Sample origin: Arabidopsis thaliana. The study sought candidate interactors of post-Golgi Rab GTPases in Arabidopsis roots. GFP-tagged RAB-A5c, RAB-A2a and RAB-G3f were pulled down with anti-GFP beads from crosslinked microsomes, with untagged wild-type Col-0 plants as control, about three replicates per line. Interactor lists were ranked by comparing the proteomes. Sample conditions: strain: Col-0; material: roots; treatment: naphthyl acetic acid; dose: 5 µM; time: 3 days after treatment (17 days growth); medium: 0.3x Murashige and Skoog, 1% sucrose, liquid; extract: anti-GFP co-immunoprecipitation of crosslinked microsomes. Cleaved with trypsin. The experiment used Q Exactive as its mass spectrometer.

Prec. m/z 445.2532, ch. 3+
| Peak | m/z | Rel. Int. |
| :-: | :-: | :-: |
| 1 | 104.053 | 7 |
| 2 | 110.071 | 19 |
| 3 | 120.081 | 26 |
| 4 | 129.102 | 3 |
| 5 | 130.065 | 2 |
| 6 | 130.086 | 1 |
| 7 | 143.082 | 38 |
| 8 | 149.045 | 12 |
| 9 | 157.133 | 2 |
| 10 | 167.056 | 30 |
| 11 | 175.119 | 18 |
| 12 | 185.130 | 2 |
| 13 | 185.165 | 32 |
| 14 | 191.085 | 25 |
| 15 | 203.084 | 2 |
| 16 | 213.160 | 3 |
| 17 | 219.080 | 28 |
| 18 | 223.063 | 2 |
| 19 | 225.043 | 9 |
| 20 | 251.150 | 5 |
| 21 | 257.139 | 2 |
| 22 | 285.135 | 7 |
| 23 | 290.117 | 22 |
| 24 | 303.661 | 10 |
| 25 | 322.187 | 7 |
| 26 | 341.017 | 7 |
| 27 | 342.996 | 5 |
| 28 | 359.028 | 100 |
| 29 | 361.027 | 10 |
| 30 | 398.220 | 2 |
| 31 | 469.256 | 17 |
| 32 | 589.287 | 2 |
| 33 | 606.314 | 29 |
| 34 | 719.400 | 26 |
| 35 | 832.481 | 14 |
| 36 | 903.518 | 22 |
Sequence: IVSMALLHFFR (confidence 0.99)
Chemical formula: C64H100N16O13S | Monoisotopic mass: 1332.7376 Da | Precursor error: +0.1 ppm | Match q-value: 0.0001 | Neutral mass: 1332.738 Da
Fragment matches: 185.17 (a_2), 606.31 (y_4), 219.08 (int SM), 719.40 (y_5), 120.08 (imm. F), 191.09 (int SM-CO), 290.12 (int SMA), 903.52 (y_7), 110.07 (imm. H), 175.12 (y_1), 469.26 (y_3), 832.48 (y_6), 303.66 (y_4++), 322.19 (y_2), 285.14 (int HF), 104.05 (imm. M), 251.15 (int LH), 213.16 (b_2), 157.13 (int AL-CO), 185.13 (int AL), 257.14 (int HF-CO), 398.22 (int LHF), 203.08 (int MA), 589.29 (y_4-NH3)